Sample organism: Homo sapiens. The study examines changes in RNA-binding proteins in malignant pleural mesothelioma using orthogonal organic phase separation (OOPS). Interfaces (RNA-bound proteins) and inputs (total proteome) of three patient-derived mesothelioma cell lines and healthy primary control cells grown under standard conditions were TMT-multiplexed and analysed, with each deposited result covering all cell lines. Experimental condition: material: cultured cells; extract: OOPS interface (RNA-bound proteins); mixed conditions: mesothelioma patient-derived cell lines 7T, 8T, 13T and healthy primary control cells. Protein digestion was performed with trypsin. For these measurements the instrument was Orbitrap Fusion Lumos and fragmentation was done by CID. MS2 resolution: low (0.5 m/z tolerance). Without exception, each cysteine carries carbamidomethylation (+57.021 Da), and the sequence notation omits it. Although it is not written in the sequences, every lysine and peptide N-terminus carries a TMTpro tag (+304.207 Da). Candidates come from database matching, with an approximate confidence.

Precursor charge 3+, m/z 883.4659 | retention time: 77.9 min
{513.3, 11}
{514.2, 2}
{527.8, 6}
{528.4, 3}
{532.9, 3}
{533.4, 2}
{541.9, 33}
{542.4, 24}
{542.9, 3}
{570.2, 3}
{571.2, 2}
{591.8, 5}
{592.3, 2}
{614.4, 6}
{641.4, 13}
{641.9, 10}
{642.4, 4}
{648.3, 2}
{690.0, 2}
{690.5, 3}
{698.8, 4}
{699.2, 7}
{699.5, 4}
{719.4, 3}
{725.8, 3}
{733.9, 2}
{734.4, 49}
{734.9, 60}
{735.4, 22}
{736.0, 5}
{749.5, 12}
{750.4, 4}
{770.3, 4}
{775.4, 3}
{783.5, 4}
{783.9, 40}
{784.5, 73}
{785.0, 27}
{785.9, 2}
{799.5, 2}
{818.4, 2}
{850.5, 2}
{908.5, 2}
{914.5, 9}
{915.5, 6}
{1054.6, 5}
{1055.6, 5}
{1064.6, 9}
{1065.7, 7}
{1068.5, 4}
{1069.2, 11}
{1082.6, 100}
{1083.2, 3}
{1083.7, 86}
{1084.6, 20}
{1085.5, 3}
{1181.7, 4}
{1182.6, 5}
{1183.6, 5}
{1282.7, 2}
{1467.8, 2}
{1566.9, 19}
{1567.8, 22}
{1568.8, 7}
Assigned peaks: y4 (513.3) | y4 isotope (514.2) | y10^2 (541.9) | y5 (614.4) | b9^2 (641.4) | y14^2 (733.9) | b4 (749.5) | b4 isotope (750.4) | b12^2 (783.9) | y7 (799.5) | b5 (850.5) | y8 (914.5) | y8 isotope (915.5) | b7 (1054.6) | y10-H2O (1064.6) | y10-H2O isotope (1065.7) | y10 (1082.6) | y11 (1181.7) | b8 (1182.6) | b8 isotope (1183.6) | b11 (1467.8) | b12 (1566.9) | b12 isotope (1567.8)
Rank 1: TETITGFQVDAVPAN[+0.9840]GQTPIQR [very likely, 90%]
Intensity explained: 40% | Bond coverage: 11 of 21 | Source protein: Fibronectin (FN1, P02751) | Residues: 1929-1950